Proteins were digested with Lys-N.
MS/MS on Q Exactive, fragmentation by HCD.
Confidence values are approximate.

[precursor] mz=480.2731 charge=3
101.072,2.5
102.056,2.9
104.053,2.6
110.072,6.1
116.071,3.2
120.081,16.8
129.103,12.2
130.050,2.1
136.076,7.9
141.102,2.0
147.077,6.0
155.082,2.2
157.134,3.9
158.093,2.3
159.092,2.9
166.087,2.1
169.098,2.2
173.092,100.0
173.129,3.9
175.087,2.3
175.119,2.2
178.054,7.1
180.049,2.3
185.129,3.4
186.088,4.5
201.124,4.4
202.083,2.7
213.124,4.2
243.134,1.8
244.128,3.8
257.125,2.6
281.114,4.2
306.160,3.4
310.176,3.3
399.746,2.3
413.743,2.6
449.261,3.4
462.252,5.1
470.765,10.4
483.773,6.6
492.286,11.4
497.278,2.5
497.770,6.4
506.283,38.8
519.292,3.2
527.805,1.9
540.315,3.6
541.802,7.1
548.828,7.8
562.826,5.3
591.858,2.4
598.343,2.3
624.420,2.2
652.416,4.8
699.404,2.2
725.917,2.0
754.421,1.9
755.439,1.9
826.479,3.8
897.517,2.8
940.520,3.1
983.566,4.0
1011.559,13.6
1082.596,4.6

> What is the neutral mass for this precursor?
Neutral mass = 3 × (m/z − 1.00728) = 1437.797 Da.

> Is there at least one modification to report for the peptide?
No.

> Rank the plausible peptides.
1. KELRDIANAIAAPG, firm, 99%

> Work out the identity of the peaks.
* 173.092 = y2
* 506.283 = b9 2+
* 1011.559 = b9
* 470.765 = b8 2+
* 497.770 = b9-NH3 2+
* 562.826 = b10 2+
* 462.252 = b8-NH3 2+
* 186.088 = AN internal
* 983.566 = a9
* 157.134 = IA-CO internal
* 244.128 = y3
* 826.479 = b7
* 185.129 = IA internal
* 940.520 = b8
* 102.056 = imm(E)
* 413.743 = b7 2+
* 257.125 = ANA internal
* 497.278 = b9-H2O 2+
* 598.343 = b11 2+
* 158.093 = AN-CO internal
* 169.098 = AP internal
* 155.082 = y2-H2O
* 141.102 = AP-CO internal
* 755.439 = b6
* 243.134 = EL internal

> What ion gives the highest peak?
The signal at m/z 173.092 is annotated y2: the last 2 residues (PG), charge 1+.

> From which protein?
Fructose-bisphosphate aldolase (A0A1I8GQU2), residues 14 to 27.